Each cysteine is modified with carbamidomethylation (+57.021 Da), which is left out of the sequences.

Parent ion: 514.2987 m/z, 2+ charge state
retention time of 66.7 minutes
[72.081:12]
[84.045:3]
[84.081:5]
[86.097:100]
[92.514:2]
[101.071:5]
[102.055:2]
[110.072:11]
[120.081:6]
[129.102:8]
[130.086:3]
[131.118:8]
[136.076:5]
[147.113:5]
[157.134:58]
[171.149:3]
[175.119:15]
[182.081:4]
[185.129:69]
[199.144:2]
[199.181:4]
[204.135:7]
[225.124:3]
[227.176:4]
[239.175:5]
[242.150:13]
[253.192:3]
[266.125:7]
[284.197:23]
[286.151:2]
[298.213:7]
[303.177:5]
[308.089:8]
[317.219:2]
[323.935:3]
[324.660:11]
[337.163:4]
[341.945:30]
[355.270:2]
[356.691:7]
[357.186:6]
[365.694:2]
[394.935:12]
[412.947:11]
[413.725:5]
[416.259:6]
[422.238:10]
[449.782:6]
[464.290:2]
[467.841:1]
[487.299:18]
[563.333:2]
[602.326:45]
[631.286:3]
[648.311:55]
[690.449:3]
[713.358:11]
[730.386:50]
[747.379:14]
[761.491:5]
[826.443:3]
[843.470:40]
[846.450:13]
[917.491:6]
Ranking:
#1 ALLQDALQR [99%]
PTMs: none
Chemical formula: C44H78N14O14
Error: +0.6 ppm
Cleavages seen: 7 of 8
Neutral mass: 1026.583 Da
Residues whose order the peaks leave open: A1-L2
Assignments: y1 at 175.12; y2 at 303.18; y3 at 416.26; y4 at 487.30; y5 at 602.33; y6 at 730.39; y6^2 at 365.69; y7 at 843.47; y7^2 at 422.24; b2 at 185.13; b3 at 298.21; y2-NH3 at 286.15; y6-NH3 at 713.36; y6-H2O^2 at 356.69; y6-NH3^2 at 357.19; y7-NH3 at 826.44; y7-NH3^2 at 413.73; a2 at 157.13; internal LL-CO at 199.18; internal LL at 227.18; internal LQ at 242.15; Q-NH3 immonium at 84.05; L/I immonium at 86.10; Q immonium at 101.07

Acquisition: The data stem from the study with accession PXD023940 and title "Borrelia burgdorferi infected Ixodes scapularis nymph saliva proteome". Sample conditions: organism: Ixodes scapularis; material: saliva. Proteolysis: trypsin. MS used: Q Exactive.